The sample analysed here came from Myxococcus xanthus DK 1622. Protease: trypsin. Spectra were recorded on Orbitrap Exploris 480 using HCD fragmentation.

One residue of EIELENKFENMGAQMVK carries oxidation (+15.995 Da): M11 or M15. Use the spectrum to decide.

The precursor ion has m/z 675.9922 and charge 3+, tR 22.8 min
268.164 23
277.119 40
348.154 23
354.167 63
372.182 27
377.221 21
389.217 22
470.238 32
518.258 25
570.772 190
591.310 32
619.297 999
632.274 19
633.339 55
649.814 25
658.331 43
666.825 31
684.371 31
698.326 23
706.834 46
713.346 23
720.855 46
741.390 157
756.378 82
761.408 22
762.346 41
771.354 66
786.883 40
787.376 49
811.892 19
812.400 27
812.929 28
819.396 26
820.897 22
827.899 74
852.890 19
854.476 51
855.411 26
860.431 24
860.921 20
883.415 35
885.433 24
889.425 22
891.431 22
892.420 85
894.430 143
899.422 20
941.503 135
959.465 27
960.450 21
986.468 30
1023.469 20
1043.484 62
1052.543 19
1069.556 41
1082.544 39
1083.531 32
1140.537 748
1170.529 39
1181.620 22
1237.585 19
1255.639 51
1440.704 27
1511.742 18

The site of modification is M11; the peptide is EIELENKFENM[+15.9949]GAQMVK. Localization to M11 is in line with y3 at 377.221 and y6 at 633.339; localization to M15 is not.

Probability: 99%
Marked peaks:
* 377.22 = y3
* 633.34 = y6
* 1023.47 = y9
* 1170.53 = y10
* 649.81 = y11(2+)
* 706.83 = y12(2+)
* 771.35 = y13(2+)
* 827.90 = y14(2+)
* 892.42 = y15(2+)
* 959.47 = y9-64
* 698.33 = y12-17(2+)
* 762.35 = y13-18(2+)
* 883.42 = y15-18(2+)
* 354.17 = b3-18
Further peaks fit a co-eluting peptide: LPPGSSMETLYR [z=2] - y6 812.40, y9 1043.48, y10 1140.54, y11 1237.59